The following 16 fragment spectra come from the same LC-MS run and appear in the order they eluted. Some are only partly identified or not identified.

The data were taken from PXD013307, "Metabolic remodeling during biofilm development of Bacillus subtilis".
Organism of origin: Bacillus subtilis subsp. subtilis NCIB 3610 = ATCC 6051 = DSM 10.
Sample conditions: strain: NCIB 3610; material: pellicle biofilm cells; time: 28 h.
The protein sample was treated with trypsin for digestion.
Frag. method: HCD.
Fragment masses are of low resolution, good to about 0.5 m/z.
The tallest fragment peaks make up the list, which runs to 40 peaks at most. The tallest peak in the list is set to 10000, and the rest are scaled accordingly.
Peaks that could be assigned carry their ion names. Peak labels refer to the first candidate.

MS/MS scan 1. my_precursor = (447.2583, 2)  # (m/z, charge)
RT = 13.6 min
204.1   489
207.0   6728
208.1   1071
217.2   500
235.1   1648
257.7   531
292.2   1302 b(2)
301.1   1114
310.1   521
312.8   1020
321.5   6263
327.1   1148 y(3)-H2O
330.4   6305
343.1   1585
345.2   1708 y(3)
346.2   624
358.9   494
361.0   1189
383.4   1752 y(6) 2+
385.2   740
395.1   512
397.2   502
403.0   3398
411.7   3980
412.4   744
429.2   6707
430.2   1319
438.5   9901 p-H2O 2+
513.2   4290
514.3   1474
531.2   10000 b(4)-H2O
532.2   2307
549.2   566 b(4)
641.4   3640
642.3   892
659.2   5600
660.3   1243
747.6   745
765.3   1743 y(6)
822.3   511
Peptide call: QYKEVVK (tentative, 40%)
Observed mass: 892.502 Da

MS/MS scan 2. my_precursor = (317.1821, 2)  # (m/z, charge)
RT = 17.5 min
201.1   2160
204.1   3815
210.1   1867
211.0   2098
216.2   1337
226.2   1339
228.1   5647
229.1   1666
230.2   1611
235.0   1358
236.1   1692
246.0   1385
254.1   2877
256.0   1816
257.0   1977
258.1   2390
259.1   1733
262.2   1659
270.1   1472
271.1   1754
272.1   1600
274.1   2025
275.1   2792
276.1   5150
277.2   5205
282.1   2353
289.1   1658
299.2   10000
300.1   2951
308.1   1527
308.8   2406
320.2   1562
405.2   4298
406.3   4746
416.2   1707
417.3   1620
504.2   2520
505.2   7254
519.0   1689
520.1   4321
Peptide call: unidentified
Observed mass: 632.350 Da

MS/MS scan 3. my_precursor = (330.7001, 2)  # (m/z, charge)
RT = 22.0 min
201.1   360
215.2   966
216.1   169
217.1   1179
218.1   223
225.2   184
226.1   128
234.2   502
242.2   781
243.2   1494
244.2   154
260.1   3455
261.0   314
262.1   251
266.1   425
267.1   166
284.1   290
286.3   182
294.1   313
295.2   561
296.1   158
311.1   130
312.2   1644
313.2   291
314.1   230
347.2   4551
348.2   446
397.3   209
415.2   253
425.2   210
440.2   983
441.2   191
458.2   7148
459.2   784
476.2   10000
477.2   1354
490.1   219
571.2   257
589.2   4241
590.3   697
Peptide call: none found
Observed mass: 659.386 Da

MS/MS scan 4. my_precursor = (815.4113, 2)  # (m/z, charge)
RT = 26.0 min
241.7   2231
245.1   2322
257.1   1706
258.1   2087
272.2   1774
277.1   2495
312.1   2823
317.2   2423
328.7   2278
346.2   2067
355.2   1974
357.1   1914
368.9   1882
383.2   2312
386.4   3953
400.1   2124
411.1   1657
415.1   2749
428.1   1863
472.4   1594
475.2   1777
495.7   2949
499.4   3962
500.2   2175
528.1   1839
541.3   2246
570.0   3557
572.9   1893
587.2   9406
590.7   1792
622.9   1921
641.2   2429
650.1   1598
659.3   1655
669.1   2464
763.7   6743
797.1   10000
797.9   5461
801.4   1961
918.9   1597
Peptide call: not identified
Observed mass: 1628.808 Da

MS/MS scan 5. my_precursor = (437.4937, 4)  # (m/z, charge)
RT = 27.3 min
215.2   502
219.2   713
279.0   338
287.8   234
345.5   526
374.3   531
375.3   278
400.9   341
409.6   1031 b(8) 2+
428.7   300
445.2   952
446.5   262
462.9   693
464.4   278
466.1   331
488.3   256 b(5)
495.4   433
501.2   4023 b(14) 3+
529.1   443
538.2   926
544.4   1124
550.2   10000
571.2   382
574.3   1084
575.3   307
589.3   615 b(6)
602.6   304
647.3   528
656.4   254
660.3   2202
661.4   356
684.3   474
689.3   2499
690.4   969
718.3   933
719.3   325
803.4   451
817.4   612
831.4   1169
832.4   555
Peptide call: TEGISTTKIKEEIANL (fair, 80%)
Observed mass: 1745.946 Da

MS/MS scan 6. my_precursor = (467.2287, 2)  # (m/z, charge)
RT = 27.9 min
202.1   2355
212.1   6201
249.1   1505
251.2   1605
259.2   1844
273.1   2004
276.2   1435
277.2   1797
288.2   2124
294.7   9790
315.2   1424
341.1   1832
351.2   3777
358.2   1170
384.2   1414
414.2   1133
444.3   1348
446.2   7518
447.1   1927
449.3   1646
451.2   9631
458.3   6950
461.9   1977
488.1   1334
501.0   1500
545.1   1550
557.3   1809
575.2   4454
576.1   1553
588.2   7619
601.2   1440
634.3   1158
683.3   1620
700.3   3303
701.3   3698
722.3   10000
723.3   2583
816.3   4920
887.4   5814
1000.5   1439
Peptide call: unidentified
Observed mass: 932.443 Da

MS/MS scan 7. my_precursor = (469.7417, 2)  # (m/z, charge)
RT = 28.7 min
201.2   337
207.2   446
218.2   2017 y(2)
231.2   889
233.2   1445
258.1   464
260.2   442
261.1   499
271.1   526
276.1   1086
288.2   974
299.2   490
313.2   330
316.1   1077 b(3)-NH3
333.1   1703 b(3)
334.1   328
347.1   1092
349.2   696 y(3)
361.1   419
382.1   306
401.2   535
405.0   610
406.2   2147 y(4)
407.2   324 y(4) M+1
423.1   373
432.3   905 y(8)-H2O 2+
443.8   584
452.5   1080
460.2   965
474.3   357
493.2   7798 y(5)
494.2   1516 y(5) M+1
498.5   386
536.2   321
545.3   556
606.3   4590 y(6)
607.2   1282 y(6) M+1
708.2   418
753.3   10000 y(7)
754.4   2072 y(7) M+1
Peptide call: GQFISGMAK (good, 95%)
Formula: C41H67N11O12S; Error: -0.3 ppm; Source protein: tRNA (guanine-N(7)-)-methyltransferase (trmB, O34522); Residues: 50-58; Observed mass: 937.469 Da

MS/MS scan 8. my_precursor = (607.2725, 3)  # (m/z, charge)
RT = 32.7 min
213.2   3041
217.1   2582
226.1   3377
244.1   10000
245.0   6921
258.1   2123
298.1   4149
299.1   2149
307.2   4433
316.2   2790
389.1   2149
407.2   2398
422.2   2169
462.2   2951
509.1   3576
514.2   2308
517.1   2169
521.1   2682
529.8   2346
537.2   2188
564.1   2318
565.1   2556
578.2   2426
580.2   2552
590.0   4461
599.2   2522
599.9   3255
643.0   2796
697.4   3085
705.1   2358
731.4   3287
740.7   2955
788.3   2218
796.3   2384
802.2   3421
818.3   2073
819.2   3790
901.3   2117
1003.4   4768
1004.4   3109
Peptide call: unknown
Observed mass: 1818.796 Da

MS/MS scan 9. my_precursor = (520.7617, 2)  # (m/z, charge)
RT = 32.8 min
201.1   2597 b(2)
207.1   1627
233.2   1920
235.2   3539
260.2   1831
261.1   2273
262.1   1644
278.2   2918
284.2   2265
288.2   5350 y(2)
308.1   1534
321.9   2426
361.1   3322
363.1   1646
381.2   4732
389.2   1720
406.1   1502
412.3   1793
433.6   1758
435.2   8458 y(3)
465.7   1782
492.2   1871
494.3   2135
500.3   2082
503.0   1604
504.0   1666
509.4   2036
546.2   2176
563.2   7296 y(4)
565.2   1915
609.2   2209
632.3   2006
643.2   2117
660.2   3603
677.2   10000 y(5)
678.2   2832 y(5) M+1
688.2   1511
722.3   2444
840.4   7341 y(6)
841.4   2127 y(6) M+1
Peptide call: EAYNQFLR (good, 90%)
Formula: C47H69N13O14; Error: +0.1 ppm; Observed mass: 1039.509 Da

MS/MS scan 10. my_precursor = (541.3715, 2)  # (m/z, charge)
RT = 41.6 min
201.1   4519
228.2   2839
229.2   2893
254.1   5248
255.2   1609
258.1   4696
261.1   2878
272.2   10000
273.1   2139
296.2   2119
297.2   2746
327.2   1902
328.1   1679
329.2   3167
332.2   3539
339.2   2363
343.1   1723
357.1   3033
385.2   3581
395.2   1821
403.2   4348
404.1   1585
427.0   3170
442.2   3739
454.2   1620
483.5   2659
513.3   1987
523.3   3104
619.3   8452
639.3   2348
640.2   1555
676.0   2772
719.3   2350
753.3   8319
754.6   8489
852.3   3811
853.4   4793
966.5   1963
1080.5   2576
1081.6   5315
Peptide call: unassigned
Observed mass: 1080.728 Da

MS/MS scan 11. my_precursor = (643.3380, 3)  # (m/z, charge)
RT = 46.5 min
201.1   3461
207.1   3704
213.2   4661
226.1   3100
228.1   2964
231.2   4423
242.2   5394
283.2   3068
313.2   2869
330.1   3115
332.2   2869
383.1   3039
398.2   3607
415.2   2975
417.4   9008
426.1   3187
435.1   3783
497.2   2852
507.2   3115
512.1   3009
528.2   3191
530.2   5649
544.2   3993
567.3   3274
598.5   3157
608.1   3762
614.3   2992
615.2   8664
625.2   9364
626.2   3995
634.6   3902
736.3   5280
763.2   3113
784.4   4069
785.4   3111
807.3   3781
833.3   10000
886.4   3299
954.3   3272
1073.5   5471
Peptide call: no confident match
Observed mass: 1926.992 Da

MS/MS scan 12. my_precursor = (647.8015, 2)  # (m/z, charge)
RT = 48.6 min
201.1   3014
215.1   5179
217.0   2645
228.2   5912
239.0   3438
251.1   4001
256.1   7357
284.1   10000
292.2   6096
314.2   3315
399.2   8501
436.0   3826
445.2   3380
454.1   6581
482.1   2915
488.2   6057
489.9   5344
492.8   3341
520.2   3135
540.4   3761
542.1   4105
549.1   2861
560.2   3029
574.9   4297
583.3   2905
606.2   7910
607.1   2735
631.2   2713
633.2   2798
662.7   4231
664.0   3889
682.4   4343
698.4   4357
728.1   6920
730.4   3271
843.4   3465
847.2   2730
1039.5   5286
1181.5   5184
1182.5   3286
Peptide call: not identified
Observed mass: 1293.588 Da

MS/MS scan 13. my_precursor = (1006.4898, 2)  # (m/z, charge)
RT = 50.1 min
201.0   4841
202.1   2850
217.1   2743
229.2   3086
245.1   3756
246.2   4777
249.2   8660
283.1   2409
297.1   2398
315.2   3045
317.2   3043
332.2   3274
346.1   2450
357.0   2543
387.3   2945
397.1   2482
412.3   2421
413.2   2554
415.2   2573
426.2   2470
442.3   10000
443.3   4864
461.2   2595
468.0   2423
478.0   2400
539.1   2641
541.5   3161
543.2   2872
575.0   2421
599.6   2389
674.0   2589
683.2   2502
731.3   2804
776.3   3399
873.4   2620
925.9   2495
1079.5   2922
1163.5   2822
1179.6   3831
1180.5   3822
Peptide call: no reliable match
Observed mass: 2010.965 Da

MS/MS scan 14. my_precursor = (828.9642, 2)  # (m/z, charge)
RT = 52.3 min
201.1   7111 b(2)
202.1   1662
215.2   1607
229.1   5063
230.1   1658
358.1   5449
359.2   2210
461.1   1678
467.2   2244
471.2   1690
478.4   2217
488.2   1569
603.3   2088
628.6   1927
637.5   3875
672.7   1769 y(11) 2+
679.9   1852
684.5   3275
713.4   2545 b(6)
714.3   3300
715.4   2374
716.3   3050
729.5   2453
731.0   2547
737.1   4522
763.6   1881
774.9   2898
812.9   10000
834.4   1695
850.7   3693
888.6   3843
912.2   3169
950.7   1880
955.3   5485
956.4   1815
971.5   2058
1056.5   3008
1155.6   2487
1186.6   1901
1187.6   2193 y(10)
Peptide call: AEIRENMIIQVGKR (speculative, 30%)
Observed mass: 1655.914 Da

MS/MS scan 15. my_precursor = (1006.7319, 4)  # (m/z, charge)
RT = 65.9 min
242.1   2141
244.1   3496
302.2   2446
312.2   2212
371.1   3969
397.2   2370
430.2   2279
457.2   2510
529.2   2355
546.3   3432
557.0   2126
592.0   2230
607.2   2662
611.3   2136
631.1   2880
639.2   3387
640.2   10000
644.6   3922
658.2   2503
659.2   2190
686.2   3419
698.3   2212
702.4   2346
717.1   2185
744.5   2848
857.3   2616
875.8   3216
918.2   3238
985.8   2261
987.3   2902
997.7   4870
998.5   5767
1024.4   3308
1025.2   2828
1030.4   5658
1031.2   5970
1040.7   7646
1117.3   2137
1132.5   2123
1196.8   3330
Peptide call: unidentified
Observed mass: 4022.898 Da

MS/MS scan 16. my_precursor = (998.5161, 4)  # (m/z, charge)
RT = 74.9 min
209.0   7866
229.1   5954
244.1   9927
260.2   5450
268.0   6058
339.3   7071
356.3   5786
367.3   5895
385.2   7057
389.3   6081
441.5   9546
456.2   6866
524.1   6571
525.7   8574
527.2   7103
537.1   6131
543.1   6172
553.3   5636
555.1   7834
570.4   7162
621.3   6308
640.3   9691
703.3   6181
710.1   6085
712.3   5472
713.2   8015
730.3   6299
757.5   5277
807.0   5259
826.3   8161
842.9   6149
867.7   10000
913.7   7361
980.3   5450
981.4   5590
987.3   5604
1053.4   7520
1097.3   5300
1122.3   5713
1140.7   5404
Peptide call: no peptide assigned
Observed mass: 3990.035 Da